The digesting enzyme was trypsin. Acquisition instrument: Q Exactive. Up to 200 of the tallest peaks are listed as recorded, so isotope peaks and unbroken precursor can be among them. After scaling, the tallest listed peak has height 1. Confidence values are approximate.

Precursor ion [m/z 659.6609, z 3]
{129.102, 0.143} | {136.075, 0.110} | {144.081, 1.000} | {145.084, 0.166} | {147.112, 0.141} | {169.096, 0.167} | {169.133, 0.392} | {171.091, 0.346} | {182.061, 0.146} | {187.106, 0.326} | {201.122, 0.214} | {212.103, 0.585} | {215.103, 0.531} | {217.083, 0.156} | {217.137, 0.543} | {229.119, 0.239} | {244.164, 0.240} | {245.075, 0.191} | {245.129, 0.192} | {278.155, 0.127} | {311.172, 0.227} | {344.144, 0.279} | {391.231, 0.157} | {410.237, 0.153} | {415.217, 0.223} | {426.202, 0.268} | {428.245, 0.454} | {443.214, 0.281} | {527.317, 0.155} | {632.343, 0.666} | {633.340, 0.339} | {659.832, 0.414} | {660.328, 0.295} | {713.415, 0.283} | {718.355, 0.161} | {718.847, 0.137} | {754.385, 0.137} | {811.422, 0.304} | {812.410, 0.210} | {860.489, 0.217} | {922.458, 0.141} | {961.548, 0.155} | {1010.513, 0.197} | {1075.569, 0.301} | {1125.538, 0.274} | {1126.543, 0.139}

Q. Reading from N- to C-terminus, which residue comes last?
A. Lysine, K.

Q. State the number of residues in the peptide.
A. Residue count: 18.

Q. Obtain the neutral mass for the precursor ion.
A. Applying (m/z − 1.00728) × 3 yields 1975.961 Da.

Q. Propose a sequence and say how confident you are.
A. VDIDVPNVDAQGPELHMK
Probability correct: 99%

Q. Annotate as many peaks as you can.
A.
m/z 129.102: y1-H2O
m/z 147.112: y1
m/z 187.106: a2
m/z 215.103: b2
m/z 278.155: y2
m/z 311.172: internal-VPN
m/z 344.144: internal-DID
m/z 415.217: y3
m/z 426.202: internal-DVPN
m/z 443.214: b4
m/z 718.355: y13++
m/z 754.385: y6
m/z 811.422: y7
m/z 922.458: y8-NH3
m/z 1010.513: y9
m/z 1125.538: y10
m/z 1126.543: y10 isotope

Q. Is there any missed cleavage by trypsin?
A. None were missed.